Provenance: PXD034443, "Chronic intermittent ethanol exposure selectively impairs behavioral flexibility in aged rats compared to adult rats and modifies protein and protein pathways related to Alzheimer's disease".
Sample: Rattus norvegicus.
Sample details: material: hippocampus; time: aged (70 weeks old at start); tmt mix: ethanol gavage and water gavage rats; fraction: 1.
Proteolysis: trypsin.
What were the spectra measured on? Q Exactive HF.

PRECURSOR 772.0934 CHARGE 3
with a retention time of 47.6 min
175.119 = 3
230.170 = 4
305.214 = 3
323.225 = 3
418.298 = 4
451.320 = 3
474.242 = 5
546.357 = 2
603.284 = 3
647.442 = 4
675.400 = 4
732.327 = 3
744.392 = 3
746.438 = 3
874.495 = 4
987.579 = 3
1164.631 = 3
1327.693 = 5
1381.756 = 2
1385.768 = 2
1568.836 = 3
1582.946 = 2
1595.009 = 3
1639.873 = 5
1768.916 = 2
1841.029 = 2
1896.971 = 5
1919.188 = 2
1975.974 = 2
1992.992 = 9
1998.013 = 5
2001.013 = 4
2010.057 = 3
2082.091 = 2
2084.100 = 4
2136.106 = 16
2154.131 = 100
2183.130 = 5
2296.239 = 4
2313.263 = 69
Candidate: [TMTpro]-LQEAQLYK[TMTpro]EEGNQR
Estimated confidence: very high
Formula: C88[13C]14H166N24[15N]4O32 | Calculated mass: 2313.2574 Da | Precursor mass error: +0.4 ppm | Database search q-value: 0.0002 | Precursor neutral mass: 2313.258 Da | Order not fixed by the main ion series: G11-Q13
Explained peaks: 175.12 = y1; 305.21 = whole tag; 418.30 = b1; 474.24 = y4; 546.36 = b2; 603.28 = y5; 675.40 = b3; 732.33 = y6; 746.44 = b4; 874.50 = b5; 987.58 = b6; 1164.63 = y7; 1327.69 = y8; 1568.84 = y10; 1582.95 = b8; 1639.87 = y11; 1768.92 = y12; 1841.03 = b10; 1896.97 = y13